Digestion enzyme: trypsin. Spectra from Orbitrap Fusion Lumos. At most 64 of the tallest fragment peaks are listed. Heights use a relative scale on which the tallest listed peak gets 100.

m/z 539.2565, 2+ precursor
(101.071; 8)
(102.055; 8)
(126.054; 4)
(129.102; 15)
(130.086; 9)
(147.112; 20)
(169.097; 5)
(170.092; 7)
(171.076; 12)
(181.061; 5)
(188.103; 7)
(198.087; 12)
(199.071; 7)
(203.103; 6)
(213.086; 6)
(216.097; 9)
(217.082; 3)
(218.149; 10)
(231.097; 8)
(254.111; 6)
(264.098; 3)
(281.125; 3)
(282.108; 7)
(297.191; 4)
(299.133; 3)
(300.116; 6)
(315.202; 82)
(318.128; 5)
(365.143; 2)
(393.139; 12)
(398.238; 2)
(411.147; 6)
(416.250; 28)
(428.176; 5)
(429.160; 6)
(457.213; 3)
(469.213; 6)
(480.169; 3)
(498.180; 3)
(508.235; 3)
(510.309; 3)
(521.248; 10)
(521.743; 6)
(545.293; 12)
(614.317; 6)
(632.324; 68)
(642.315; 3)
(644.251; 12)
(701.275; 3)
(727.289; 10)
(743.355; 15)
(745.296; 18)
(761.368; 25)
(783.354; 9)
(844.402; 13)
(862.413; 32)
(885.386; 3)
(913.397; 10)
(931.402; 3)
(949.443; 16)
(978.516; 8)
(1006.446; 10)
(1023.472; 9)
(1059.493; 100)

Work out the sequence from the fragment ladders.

The precursor at m/z 539.2565, charge 2+, has a neutral mass of 1076.498 Da.

The y series is read from the C-terminus and starts from water plus a proton (19.018):
y1 147.112: +128.094 = K
y2 218.149: +71.037 = A
y3 315.202: +97.053 = P
y4 416.250: +101.048 = T
y5 545.293: +129.043 = E
y6 632.324: +87.031 = S
y7 761.368: +129.044 = E
y8 862.413: +101.045 = T
y9 949.443: +87.030 = S
Spacing between the final y ion and MH+: 128.06 = Q

The b ions, taken from the N-terminus, build up from a proton (1.007):
b2 216.097: +215.090 = a gap, perhaps N + T, or Q + S
b ion 931.402: +715.305 = a gap, not read here
Beyond the last b ion, up to the whole peptide (MH+, less water): 128.09 = K

QSTESETPAK matches; calculated mass 1076.499 Da.

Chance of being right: 99%
Labelled peaks:
* 315.202 = y3
* 632.324 = y6
* 862.413 = y8
* 416.250 = y4
* 761.368 = y7
* 147.112 = y1
* 745.296 = b7-H2O
* 949.443 = y9
* 129.102 = y1-H2O
* 743.355 = y7-H2O
* 844.402 = y8-H2O
* 644.251 = b6-H2O
* 545.293 = y5
* 198.087 = b2-H2O
* 913.397 = b9-H2O
* 218.149 = y2
* 130.086 = y1-NH3
* 216.097 = b2
* 101.071 = a1
* 231.097 = internal-TE
* 102.055 = immonium E
* 199.071 = b2-NH3
* 188.103 = a2
* 429.160 = b4-NH3
* 203.103 = internal-TE-CO
* 213.086 = internal-TE-H2O
* 300.116 = b3-NH3
* 614.317 = y6-H2O
* 318.128 = internal-STE
* 428.176 = b4-H2O
* 169.097 = internal-PA
* 297.191 = y3-H2O
* 217.082 = internal-ES
* 299.133 = b3-H2O
* 931.402 = b9
* 398.238 = y4-H2O